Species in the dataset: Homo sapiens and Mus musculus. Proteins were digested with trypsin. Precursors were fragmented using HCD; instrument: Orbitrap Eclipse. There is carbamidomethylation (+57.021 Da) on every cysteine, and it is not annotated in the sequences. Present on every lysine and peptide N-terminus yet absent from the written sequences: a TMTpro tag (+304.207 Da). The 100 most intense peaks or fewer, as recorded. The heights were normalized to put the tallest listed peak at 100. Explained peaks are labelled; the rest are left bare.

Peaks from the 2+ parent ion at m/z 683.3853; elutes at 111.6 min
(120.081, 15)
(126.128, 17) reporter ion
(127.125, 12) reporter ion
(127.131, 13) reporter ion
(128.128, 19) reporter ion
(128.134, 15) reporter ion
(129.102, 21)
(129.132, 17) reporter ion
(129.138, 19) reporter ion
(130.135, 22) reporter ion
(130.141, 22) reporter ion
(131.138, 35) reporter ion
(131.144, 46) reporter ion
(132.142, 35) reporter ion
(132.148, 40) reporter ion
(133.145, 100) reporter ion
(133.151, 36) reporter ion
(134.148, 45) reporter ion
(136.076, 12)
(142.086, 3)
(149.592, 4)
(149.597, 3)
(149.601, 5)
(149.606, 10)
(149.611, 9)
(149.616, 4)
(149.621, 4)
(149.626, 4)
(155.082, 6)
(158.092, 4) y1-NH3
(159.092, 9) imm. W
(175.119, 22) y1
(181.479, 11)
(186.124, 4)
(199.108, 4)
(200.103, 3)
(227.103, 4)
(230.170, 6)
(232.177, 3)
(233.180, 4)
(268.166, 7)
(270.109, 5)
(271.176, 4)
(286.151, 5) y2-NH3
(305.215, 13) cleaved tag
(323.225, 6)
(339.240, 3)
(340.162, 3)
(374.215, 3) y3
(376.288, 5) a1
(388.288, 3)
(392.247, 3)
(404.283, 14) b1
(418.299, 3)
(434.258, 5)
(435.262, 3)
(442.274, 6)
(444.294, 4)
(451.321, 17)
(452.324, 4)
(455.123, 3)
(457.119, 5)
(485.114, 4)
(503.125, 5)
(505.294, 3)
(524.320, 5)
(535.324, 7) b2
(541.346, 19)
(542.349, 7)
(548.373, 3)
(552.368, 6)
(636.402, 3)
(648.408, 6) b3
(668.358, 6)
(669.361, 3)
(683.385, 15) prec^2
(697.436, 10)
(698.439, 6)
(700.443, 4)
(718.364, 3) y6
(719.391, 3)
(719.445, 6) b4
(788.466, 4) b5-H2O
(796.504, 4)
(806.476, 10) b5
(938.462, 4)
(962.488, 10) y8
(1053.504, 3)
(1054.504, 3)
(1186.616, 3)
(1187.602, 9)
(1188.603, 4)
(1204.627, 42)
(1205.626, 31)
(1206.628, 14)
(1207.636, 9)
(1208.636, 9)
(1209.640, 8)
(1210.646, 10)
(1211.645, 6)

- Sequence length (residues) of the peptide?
  It has 9 residues.

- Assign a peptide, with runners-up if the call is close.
  VMLASWAQR
Confidence: very high, 99%

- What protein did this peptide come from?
  Ribosyldihydronicotinamide dehydrogenase [quinone] (Nqo2, Q9JI75, Mus musculus), residues 203 to 211.